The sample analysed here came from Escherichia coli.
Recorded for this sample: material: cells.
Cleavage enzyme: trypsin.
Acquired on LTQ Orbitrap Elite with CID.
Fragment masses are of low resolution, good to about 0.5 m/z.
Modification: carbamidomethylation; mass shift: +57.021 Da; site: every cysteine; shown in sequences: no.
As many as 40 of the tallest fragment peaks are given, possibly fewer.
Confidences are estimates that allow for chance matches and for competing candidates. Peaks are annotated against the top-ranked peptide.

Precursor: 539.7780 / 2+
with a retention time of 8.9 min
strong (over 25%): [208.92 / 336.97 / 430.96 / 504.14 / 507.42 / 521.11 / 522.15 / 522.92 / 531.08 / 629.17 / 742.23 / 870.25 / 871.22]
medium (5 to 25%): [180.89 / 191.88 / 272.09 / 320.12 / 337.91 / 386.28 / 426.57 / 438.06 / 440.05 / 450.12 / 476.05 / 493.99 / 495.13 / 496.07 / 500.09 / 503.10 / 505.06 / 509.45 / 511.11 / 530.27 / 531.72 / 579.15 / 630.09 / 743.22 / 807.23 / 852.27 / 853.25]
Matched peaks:
y7	870.25
b2	208.92
parent-18^2	531.08
y6	742.23
b3	336.97
y7 isotope	871.22
y5	629.17
y8^2	504.14
y6 isotope	743.22
b4	450.12
y4	500.09
y7-17	853.25
y5 isotope	630.09
y2	272.09
y7-18	852.27
a2	180.89
b5	579.15
b7	807.23
y7-18^2	426.57
b3-17	320.12
Shortlist:
1. AHQIENNPR (confidence 0.99)
Chemical formula: C44H71N17O15 | Bond coverage: 6 of 8 | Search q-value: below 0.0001 | Order not fixed by the main ion series: P8-R9